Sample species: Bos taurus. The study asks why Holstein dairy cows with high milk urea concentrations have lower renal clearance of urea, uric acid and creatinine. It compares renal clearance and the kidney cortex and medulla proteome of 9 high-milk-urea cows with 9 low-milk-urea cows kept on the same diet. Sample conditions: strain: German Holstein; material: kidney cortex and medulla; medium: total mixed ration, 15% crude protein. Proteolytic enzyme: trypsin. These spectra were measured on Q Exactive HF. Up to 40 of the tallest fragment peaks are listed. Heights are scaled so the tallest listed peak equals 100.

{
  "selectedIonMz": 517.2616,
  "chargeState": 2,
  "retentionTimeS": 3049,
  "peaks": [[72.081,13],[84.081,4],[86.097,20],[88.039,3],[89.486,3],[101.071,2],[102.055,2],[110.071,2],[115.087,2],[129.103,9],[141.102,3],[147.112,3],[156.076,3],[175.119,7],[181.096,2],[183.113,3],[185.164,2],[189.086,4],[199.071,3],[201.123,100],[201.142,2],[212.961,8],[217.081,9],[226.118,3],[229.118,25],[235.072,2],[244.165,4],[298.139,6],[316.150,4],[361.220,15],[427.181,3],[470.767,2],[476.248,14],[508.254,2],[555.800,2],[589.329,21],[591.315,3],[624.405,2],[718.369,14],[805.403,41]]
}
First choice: DLSELDSVR (confidence 0.99)
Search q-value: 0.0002 | Protein: Plectin (PLEC, A0A3Q1MRS3) | Organism: Bos taurus | Order taken from the database: D1-L2, S7-V8
Peak annotations:
V immonium: 72.081
L/I immonium: 86.097
a1: 88.039
E immonium: 102.055
y1: 175.119
int. SE-CO: 189.086
int. SE-H2O: 199.071
a2: 201.123
int. SE: 217.081
b2: 229.118
b3-H2O: 298.139
b3: 316.150
y3: 361.220
b4-H2O: 427.181
y4: 476.248
prec-H2O(2+): 508.254
y5: 589.329
y6: 718.369
y7: 805.403